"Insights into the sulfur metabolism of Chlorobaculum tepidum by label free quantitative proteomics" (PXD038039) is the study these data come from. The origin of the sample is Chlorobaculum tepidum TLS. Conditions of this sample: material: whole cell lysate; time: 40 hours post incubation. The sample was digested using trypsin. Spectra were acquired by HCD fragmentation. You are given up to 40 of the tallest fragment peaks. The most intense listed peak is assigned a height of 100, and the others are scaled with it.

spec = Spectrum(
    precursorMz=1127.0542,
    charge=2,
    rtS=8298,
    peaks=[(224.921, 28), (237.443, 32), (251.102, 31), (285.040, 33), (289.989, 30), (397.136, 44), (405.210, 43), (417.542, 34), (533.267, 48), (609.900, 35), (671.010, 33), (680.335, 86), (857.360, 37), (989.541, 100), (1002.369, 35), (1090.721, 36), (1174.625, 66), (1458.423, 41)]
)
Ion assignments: {"y4": 405.210, "y6 +GA": 533.267, "y7 +F": 680.335, "y10 +PLV": 989.541, "y12 +GQ": 1174.625}
ID: DDTTLYLEQGQPLVFGANGSK (confidence 0.90)
Formula: C99H153N25O35 | Calculated monoisotopic mass: 2252.0961 Da | Error: -1.0 ppm | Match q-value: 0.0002 | Species: Chlorobaculum tepidum | Observed mass: 2252.094 Da